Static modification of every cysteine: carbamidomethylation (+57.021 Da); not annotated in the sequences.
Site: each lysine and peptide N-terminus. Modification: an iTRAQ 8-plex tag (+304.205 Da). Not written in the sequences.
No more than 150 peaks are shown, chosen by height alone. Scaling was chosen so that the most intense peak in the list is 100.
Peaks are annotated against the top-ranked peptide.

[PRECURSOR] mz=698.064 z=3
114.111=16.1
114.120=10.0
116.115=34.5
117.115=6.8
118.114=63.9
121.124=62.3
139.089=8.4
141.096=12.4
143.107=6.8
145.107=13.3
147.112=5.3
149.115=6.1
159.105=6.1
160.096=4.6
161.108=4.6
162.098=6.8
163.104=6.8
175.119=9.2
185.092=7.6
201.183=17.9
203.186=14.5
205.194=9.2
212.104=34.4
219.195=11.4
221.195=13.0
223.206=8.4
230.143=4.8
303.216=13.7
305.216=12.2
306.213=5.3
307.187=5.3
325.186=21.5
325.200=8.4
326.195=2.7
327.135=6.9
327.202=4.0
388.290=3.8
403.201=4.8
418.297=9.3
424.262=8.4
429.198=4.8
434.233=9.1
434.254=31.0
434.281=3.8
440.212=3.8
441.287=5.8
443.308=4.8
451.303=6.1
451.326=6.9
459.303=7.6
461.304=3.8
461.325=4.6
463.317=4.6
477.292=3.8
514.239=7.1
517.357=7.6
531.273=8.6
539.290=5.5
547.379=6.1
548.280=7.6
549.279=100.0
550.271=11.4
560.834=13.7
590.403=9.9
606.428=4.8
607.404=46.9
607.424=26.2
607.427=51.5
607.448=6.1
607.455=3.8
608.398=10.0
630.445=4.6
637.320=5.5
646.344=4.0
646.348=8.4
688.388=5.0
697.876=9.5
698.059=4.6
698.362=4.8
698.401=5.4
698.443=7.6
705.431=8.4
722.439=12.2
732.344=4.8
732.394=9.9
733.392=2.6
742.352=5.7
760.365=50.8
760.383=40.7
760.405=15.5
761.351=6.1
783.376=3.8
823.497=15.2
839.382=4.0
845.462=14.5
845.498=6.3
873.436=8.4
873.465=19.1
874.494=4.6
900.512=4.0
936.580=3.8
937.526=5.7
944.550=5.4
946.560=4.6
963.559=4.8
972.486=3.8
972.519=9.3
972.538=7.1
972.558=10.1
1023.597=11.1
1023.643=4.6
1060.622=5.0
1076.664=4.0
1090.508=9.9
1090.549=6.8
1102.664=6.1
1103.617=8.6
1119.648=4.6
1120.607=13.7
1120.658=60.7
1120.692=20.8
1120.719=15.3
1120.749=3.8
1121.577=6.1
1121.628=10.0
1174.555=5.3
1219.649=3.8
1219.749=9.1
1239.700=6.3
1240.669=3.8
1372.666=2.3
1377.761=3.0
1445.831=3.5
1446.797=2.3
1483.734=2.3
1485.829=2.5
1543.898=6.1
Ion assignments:
549.279 b2
118.114 reporter
1120.658 y7
760.383 b4
116.115 reporter
434.254 b1
607.424 y2
325.186 internal PNL
873.465 b5
114.111 reporter
823.497 y4
845.462 a5
560.834 y7++
722.439 y3
1023.597 y6
114.120 reporter
590.403 y2-NH3
175.119 y1
1219.749 y8
531.273 b2-H2O
1103.617 y7-NH3
705.431 y3-NH3
972.538 b6
117.115 reporter
1102.664 y7-H2O
1543.898 y11
327.202 internal NLV
646.344 b3
936.580 y5
440.212 internal DPNL
Peptide candidates:
1. EDPNLVPSITDKR (99%)
Mods: only the fixed ones
Chemical formula: C77[13C]14H154N24[15N]2O29
Theoretical neutral mass: 2091.1785 Da
Backbone bonds with an ion: 12 of 12
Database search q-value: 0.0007
Source protein: Cytochrome c oxidase subunit 5B, mitochondrial (COX5B, A0ABI7XUB4)
Position in protein: 75-87

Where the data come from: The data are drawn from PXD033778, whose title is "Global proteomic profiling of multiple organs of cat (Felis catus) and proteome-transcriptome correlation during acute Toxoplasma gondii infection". The origin of the sample is Felis catus. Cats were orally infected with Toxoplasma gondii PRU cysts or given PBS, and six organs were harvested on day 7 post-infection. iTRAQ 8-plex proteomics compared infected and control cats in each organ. Experimental condition: time: 7 days post-infection. For digestion, trypsin was used. Acquired on TripleTOF 5600.